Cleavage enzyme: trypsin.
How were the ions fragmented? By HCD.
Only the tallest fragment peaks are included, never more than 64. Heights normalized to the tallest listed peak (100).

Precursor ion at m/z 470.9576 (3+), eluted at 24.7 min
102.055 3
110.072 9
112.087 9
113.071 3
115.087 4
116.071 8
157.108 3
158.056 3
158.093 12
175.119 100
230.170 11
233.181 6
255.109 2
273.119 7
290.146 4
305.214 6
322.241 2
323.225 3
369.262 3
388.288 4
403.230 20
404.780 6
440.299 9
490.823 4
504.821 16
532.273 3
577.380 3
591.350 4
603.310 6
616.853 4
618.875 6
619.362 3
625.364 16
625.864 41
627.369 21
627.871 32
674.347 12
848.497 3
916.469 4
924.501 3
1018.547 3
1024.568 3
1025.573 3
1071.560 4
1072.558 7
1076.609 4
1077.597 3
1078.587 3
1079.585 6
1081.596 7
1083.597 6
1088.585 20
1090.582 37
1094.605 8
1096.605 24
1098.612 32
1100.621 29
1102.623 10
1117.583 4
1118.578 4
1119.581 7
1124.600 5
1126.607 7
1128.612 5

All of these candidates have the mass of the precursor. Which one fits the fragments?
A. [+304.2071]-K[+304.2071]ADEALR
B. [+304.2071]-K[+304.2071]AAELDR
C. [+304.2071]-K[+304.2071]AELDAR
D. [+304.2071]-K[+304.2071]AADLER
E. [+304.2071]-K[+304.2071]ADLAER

Choose B, [+304.2071]-K[+304.2071]AAELDR. Count of matched b and y ions: 6 for A, 11 for B, 6 for C, 8 for D and 6 for E.

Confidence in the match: high, 99%
Assignments: 175.119 -> y1, 403.230 -> y3, 504.821 -> b4^2+, 674.347 -> y6, 158.093 -> y1-17, 440.299 -> b3^2+, 112.087 -> imm(R-17), 273.119 -> y2-17, 404.780 -> b2^2+, 305.214 -> tag ion, 618.875 -> b6^2+, 603.310 -> y5, 290.146 -> y2, 369.262 -> b1^2+, 102.055 -> imm(E), 532.273 -> y4, 157.108 -> y1-18